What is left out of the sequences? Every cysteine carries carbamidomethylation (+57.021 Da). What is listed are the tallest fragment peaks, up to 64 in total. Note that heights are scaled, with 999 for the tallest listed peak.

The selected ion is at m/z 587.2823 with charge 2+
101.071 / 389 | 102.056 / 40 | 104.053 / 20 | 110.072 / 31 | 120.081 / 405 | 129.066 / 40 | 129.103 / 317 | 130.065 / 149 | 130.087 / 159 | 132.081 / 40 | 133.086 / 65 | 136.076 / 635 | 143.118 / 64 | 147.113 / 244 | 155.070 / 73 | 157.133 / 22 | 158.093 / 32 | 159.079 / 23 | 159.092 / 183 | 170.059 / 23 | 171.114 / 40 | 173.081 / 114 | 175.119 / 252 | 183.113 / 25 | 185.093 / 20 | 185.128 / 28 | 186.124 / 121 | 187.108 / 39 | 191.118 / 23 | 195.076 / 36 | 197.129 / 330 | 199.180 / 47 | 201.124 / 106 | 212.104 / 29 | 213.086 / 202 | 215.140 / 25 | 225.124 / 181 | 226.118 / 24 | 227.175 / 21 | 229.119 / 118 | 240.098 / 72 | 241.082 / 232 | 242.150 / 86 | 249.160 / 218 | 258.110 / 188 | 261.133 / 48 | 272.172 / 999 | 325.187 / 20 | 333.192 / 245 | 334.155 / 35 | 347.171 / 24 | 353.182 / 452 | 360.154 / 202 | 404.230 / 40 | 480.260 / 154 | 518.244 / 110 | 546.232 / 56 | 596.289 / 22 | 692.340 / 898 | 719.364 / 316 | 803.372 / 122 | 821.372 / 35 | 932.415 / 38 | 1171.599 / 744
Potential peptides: {"(-17.03)-QLQEPDFWK": "99%"}
Theoretical neutral mass: 1172.5502 Da | Error: -0.2 ppm | Protein match: threonine--tRNA ligase (Tb05.28F8.150, Q57W54) | Species: Trypanosoma brucei | Observed mass: 1172.550 Da | Order taken from the database: Q1-L2, P5-D6
Peak labels:
Imm-Q	101.071
Imm-E	102.056
Imm-F	120.081
y1-H2O	129.103
y1-NH3	130.087
y1	147.113
Imm-W	159.092
a2	197.129
b2	225.124
a3	325.187
y2	333.192
b3	353.182
int PDF	360.154
y3	480.260
int PDFW	546.232
y5	692.340
y6-H2O	803.372
y7-NH3	932.415

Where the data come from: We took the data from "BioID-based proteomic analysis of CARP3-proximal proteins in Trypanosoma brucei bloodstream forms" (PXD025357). The sample was obtained from Trypanosoma brucei. Recorded for this sample: material: cells; time: bloodstream form. For digestion, trypsin was used. The experiment used Q Exactive as its mass spectrometer. Note that fragments of known charge are reported as if singly charged.